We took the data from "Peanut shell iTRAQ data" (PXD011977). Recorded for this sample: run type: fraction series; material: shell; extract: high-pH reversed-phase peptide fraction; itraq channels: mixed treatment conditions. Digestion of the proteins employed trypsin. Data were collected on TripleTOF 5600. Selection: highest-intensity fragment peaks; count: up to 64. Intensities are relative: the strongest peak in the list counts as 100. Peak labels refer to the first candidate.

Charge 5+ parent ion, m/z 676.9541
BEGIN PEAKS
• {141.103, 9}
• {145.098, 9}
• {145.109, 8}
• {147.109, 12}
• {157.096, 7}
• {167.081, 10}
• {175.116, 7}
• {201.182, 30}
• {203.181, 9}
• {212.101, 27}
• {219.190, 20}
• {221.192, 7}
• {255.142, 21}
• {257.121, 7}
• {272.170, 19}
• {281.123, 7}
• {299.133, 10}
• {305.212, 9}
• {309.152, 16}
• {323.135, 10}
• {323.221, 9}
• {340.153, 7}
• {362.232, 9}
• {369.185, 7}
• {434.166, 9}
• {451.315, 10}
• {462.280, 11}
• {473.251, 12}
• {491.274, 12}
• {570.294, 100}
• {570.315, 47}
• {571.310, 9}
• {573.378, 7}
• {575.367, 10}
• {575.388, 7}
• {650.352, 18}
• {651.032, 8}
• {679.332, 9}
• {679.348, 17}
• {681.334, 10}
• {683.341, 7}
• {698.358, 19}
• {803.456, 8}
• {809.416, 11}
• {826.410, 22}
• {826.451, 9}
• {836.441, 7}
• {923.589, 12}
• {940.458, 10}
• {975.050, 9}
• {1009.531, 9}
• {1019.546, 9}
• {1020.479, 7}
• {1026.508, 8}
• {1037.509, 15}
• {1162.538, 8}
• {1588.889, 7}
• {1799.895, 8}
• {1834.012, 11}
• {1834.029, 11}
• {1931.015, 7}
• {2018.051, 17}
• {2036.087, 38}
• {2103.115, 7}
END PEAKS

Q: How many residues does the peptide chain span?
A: It contains 25 residues.

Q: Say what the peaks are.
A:
- 175.116: y1
- 272.170: y2
- 473.251: y4
- 570.294: y5
- 698.358: y6
- 826.410: y7
- 940.458: y8
- 1037.509: y9
- 362.232: b1
- 491.274: b2
- 923.589: b3
- 803.456: b9^2
- 1834.029: b11
- 975.050: b12^2
- 650.352: b12^3
- 2036.087: b13
- 255.142: y2-17
- 369.185: y3-17
- 681.334: y6-17
- 1020.479: y9-17
- 1588.889: b9-17
- 1931.015: b12-18
- 2018.051: b13-18
- 1009.531: b13-18^2
- 212.101: int PN
- 281.123: int PSN-18
- 299.133: int PSN
- 309.152: int PPN
- 683.341: int PSNIRD
- 305.212: tag ion

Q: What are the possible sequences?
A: [iTRAQ8plex]-GEK[iTRAQ8plex]PSNIRDIDDSPPNPNQQPSNPR
Certainty: high